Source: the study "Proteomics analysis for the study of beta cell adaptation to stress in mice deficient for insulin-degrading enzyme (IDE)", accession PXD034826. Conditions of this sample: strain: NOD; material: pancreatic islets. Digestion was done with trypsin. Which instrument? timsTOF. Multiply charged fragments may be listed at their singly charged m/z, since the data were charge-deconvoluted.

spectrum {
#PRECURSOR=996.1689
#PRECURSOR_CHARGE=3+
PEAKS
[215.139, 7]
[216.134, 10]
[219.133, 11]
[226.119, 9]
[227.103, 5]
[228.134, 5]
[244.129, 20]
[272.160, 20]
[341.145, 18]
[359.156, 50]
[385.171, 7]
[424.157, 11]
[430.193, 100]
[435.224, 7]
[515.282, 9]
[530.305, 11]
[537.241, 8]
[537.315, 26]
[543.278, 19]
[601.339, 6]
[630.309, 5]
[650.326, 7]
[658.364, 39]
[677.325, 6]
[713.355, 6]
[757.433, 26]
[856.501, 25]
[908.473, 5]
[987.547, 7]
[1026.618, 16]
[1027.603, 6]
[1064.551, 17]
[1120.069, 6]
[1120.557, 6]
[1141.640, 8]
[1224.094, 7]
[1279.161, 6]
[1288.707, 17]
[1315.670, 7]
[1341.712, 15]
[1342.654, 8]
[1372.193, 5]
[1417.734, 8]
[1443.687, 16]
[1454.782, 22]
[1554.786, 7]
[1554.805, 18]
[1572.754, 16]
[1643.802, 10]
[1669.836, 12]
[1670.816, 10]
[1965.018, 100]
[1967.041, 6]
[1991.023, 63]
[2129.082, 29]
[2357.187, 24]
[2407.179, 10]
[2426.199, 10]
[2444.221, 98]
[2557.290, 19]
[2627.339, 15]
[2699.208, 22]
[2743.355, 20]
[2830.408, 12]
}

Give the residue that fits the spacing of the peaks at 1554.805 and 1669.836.
Gap: 115.031 | Match: aspartate (D) | Residue mass: 115.027

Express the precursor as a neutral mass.
(m/z − 1.00728) × 3 = 2985.485 Da.

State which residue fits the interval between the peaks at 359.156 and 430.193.
For a gap of 71.037, the match is alanine (A), with residue mass 71.037.

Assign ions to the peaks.
* 530.305 = y6+
* 601.339 = y7+
* 658.364 = y8+
* 757.433 = y9+
* 856.501 = y10+
* 1141.640 = y13+
* 1288.707 = y14+
* 1417.734 = y15+
* 1554.805 = y16+
* 1669.836 = y17+
* 1965.018 = y20+
* 1064.551 = y21++
* 2357.187 = y23+
* 2444.221 = y24+
* 2557.290 = y25+
* 1279.161 = y25++
* 2743.355 = y27+
* 1372.193 = y27++
* 2830.408 = y28+
* 244.129 = b2+
* 359.156 = b3+
* 430.193 = b4+
* 543.278 = b5+
* 630.309 = b6+
* 1120.069 = y22-NH3++
* 2426.199 = y24-H2O+
* 226.119 = b2-H2O+
* 341.145 = b3-H2O+
* 713.355 = b7-H2O+
* 216.134 = a2+
* 515.282 = a5+
* 228.134 = int(VGA)
* 272.160 = int(AIS)
* 677.325 = int(PVVDHE)

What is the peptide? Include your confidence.
[Carbamidomethyl]-VSDAISTQYPVVDHEFDAVVVGAGGAGLR (prob. 0.90)

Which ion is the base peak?
The peak at m/z 1965.018 belongs to y20+, i.e. the last 20 residues (PVVDHEFDAVVVGAGGAGLR), charge 1+.

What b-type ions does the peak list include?
b2, b3, b4, b5 and b6.

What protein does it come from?
Succinate dehydrogenase [ubiquinone] flavoprotein subunit, mitochondrial (Sdha, Q8K2B3), residues 47 to 75.